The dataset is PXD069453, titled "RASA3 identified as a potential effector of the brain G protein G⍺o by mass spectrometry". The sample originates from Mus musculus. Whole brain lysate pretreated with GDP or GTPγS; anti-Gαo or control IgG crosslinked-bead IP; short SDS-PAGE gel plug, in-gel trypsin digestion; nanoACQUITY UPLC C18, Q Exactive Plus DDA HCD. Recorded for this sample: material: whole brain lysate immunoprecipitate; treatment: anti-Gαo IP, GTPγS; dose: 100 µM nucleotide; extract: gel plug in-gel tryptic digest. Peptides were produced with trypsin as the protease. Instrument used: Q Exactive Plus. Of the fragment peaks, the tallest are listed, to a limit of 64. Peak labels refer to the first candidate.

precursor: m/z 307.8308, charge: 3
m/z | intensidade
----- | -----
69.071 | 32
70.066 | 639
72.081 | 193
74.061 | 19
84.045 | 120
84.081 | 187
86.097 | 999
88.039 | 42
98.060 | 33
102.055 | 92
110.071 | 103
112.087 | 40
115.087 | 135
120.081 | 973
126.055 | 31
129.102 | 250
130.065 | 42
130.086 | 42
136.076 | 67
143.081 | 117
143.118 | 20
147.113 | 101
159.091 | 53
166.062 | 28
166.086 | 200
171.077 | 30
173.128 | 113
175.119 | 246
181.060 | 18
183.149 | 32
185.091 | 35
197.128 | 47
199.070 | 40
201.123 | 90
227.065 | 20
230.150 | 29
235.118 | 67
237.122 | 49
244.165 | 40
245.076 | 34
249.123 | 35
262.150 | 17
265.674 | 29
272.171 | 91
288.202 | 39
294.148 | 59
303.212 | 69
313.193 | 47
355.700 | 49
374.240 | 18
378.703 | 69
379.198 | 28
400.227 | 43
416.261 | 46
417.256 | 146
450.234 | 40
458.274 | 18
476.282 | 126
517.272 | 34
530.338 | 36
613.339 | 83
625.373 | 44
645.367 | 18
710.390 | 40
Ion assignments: [(175.119, "y1 +R"), (303.212, "y2 +K"), (417.256, "y3 +N"), (530.338, "y4 +L"), (265.674, "y4²⁺"), (645.367, "y5 +D"), (400.227, "y3-NH3"), (378.703, "y6-H2O²⁺"), (379.198, "y6-NH3²⁺"), (249.123, "a2"), (227.065, "ED-H2O internal"), (245.076, "ED internal"), (84.045, "imm(E-H2O)"), (84.081, "imm(K-NH3)"), (86.097, "imm(L/I)"), (88.039, "imm(D)"), (102.055, "imm(E)"), (112.087, "imm(R-NH3)"), (120.081, "imm(F)")]
Leading candidate: FEDLNKR - very strong
Elemental formula: C40H64N12O13
Monoisotopic mass: 920.4716 Da
Precursor error: -1.1 ppm
Bonds covered: 5 of 6
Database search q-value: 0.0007
Observed mass: 920.471 Da